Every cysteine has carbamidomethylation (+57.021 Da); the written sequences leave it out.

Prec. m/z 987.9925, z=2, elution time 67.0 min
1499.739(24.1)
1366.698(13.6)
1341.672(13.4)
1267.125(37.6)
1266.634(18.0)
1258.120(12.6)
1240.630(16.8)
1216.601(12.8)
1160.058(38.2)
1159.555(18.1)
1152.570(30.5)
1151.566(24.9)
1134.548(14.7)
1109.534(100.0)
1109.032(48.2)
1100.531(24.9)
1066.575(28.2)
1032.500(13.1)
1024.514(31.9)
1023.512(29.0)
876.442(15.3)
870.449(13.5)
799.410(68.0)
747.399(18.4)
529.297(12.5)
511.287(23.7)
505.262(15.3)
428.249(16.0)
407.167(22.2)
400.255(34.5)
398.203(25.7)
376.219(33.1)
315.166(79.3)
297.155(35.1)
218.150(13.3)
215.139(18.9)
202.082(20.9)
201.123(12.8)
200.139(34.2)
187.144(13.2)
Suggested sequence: STSTVGTTSSPVAPPAPFDR
Confidence in the match: 0.90
Modified residues: none
Mass error: +0.5 ppm
Matched intensity: 15%
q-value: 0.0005
Stretches of unproven order: S1-V5, G6-T7, P11-V12, P14-R20
Peak annotations: {"y7": 799.410, "y8": 870.449, "y10": 1066.575, "y12": 1240.630, "y13": 1341.672, "y15": 1499.739}

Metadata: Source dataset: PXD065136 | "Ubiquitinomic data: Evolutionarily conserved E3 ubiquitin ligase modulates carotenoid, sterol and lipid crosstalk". The sample was taken from Phaffia rhodozyma. Sample details: strain: CBS 6938; material: cells; time: 12 h culture; extract: K-ε-GG ubiquitin remnant peptide enrichment. Peptides were produced with trypsin as the protease. The instrument in this experiment was Q Exactive HF-X; ions were fragmented by HCD.